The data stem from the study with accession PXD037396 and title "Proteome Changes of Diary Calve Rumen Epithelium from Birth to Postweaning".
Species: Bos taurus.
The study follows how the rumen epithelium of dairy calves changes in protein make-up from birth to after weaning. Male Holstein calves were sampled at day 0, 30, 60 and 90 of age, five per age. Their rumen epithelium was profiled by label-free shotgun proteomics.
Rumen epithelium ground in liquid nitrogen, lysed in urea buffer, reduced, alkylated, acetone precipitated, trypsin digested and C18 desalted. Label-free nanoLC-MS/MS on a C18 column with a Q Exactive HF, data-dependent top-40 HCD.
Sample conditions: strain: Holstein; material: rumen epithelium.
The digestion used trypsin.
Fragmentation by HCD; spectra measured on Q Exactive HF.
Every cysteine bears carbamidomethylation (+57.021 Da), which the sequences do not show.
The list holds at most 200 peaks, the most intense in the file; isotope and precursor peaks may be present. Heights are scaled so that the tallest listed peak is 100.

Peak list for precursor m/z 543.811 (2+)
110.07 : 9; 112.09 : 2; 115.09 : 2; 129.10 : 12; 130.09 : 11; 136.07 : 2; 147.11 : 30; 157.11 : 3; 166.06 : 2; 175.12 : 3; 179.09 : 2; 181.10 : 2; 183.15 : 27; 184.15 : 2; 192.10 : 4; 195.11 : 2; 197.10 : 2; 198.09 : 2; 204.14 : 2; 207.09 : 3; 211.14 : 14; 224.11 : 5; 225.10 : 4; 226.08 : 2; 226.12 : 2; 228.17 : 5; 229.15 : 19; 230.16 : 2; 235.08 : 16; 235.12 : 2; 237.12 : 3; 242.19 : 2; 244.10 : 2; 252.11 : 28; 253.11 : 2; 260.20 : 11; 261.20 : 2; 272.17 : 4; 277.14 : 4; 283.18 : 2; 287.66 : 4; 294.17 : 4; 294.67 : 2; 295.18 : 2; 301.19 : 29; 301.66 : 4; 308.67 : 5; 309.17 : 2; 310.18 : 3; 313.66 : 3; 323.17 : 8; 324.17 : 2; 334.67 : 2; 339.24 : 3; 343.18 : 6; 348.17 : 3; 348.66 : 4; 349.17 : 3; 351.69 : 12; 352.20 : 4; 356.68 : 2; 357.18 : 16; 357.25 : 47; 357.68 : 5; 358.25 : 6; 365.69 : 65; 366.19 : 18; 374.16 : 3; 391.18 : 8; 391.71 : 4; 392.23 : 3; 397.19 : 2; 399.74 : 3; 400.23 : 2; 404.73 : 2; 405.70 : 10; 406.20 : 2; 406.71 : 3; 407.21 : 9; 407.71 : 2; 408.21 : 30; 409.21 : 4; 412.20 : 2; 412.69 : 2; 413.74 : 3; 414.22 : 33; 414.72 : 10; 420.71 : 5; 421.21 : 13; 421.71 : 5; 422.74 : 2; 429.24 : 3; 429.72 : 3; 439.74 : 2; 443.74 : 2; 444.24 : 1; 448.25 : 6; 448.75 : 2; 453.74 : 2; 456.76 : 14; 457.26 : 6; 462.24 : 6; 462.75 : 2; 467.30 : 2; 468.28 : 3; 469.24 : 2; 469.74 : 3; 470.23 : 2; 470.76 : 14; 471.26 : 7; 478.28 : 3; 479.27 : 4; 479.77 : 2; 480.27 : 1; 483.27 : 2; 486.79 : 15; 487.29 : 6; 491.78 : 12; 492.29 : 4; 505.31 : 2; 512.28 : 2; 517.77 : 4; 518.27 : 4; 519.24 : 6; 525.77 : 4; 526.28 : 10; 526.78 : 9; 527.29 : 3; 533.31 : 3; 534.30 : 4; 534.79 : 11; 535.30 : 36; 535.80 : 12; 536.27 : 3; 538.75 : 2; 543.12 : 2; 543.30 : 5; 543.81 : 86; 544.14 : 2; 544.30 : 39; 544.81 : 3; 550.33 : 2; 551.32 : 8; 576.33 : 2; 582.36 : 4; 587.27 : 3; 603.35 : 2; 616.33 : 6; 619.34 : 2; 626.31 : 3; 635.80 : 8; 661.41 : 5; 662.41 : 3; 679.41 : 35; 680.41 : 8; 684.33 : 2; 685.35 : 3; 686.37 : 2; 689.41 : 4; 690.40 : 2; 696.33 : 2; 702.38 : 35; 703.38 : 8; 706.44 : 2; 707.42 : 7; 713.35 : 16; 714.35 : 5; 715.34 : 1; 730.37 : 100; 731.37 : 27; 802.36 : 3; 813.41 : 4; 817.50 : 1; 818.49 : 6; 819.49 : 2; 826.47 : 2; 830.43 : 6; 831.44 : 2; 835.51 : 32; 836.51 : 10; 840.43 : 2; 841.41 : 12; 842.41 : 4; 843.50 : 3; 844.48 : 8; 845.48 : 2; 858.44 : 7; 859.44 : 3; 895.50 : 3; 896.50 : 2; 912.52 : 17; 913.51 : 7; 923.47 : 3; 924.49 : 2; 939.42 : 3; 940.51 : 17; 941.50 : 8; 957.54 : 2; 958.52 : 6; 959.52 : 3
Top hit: NHRPPQPLK
Certainty: firm, 99%
Could also be: none close
Mods: none | Explained intensity: 62% | Bond coverage: 8 of 8 | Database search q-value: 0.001 | Residues whose order the peaks leave open: none
Identified fragments: 147.11 [y_1]; 260.20 [y_2]; 357.25 [y_3]; 582.36 [y_5]; 679.41 [y_6]; 835.51 [y_7]; 486.79 [y_8++]; 252.11 [b_2]; 408.21 [b_3]; 301.66 [b_5++]; 730.37 [b_6]; 365.69 [b_6++]; 414.22 [b_7++]; 940.51 [b_8]; 470.76 [b_8++]; 129.10 [y_1-H2O]; 130.09 [y_1-NH3]; 467.30 [y_4-H2O]; 468.28 [y_4-NH3]; 818.49 [y_7-NH3]; 478.28 [y_8-NH3++]; 235.08 [b_2-NH3]; 391.18 [b_3-NH3]; 713.35 [b_6-NH3]; 356.68 [b_6-H2O++]; 357.18 [b_6-NH3++]; 405.70 [b_7-NH3++]; 462.24 [b_8-NH3++]; 224.11 [a_2]; 702.38 [a_6]; 912.52 [a_8]; 535.30 [prec-NH3++]; 543.81 [prec++]; 183.15 [internal-PL-CO]; 195.11 [internal-PP]; 211.14 [internal-PL]; 226.12 [internal-PQ]; 294.17 [internal-HR]; 323.17 [internal-PPQ]; 479.27 [internal-RPPQ]; 110.07 [immonium H]; 112.09 [immonium R-NH3]; 184.15 [internal-PL-CO M+1]; 253.11 [b_2 M+1]; 261.20 [y_2 M+1]; 324.17 [internal-PPQ M+1]; 357.68 [b_6-NH3++ M+1]; 358.25 [y_3 M+1]; 366.19 [b_6++ M+1]; 406.20 [b_7-NH3++ M+1]; 409.21 [b_3 M+1]; 414.72 [b_7++ M+1]; 462.75 [b_8-NH3++ M+1]; 471.26 [b_8++ M+1]; 487.29 [y_8++ M+1]; 535.80 [prec-NH3++ M+1]; 680.41 [y_6 M+1]; 703.38 [a_6 M+1]; 714.35 [b_6-NH3 M+1]; 715.34 [b_6-NH3 M+2]; 731.37 [b_6 M+1]; 819.49 [y_7-NH3 M+1]; 836.51 [y_7 M+1]